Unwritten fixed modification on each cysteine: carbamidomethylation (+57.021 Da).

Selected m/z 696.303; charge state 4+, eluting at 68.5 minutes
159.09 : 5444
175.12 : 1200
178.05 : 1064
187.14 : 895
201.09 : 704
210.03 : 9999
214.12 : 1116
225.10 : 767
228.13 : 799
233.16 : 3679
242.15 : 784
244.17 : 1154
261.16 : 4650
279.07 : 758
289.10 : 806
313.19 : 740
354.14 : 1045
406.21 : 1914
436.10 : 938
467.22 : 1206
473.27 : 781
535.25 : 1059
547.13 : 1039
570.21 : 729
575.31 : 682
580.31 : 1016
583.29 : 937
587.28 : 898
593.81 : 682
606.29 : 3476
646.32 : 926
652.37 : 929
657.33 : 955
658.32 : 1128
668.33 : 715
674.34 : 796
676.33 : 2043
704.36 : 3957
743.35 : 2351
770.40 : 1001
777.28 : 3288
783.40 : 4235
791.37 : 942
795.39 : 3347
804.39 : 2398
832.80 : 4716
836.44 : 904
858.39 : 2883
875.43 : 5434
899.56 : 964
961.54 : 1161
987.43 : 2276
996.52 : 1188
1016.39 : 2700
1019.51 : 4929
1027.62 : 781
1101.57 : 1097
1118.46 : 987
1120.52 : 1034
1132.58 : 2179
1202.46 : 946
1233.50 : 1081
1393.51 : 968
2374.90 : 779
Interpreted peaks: y3 +CVK = 406.21, y4 +E = 535.25, y5 +A = 606.29, y6 +H = 743.35, y7 +D = 858.39, y8 +E = 987.43, y9 +M = 1118.46, y10 +D = 1233.50, y11 +C = 1393.51, y12^2+ +C = 777.28, b6 = 676.33, b7 +Q = 804.39, b8 +A = 875.43, b10 +LL = 1101.57, y13-17^2+ = 832.80, b6-18 = 658.32, internal QAL = 313.19, internal CCD = 436.10
Top hit: FAKEAEQALLQCCDMEDHAECVK
Estimated confidence: 0.99
Modifications: only the fixed ones
Monoisotopic mass: 2781.1867 Da
Intensity explained: 33%
Observed mass: 2781.183 Da

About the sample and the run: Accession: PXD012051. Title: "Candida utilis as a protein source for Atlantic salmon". Taxon: Salmo salar. Recorded for this sample: material: blood plasma. Proteolytic enzyme: trypsin. Measured on Q Exactive.